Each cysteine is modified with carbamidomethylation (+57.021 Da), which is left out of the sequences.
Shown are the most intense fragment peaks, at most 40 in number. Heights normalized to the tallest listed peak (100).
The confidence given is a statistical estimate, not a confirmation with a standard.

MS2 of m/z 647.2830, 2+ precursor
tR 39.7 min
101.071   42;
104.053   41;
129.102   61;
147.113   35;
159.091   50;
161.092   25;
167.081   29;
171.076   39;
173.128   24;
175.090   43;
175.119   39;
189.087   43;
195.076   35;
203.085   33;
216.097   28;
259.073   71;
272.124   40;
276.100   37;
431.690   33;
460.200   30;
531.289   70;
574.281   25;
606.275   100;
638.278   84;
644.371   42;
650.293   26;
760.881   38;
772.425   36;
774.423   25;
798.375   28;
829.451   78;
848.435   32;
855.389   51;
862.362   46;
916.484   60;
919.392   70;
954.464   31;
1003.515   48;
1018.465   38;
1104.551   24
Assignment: QM[Oxidation]VGPDQEM[Oxidation]AR, 99%
Modified residues: oxidation on M2 and oxidation on M9
Theoretical neutral mass: 1292.5489 Da
Precursor error: +2.0 ppm
Share of listed intensity explained: 38%
Bonds covered: 5 of 10
Protein match: MI domain-containing protein (AXG93_960s1220, A0A176VG49)
Protein's organism: Marchantia polymorpha
Precursor neutral mass: 1292.551 Da
Ion assignments:
101.071   42 <a_1>;
104.053   41 <Imm-M>;
129.102   61 <n/a>;
147.113   35 <n/a>;
159.091   50 <n/a>;
161.092   25 <n/a>;
167.081   29 <n/a>;
171.076   39 <n/a>;
173.128   24 <n/a>;
175.090   43 <n/a>;
175.119   39 <y_1>;
189.087   43 <n/a>;
195.076   35 <n/a>;
203.085   33 <n/a>;
216.097   28 <n/a>;
259.073   71 <b_2-17>;
272.124   40 <n/a>;
276.100   37 <b_2>;
431.690   33 <y_7^2>;
460.200   30 <y_8^2>;
531.289   70 <n/a>;
574.281   25 <n/a>;
606.275   100 <n/a>;
638.278   84 <precursor-18^2>;
644.371   42 <n/a>;
650.293   26 <y_5>;
760.881   38 <n/a>;
772.425   36 <n/a>;
774.423   25 <n/a>;
798.375   28 <y_7-64>;
829.451   78 <n/a>;
848.435   32 <n/a>;
855.389   51 <y_8-64>;
862.362   46 <y_7>;
916.484   60 <n/a>;
919.392   70 <y_8>;
954.464   31 <y_9-64>;
1003.515   48 <n/a>;
1018.465   38 <y_9>;
1104.551   24 <n/a>

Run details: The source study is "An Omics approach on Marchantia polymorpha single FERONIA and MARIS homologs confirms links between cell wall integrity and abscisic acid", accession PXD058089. The analysed material came from Marchantia polymorpha. Enzymatic digestion was performed using trypsin. Measured on Q Exactive Plus (HCD).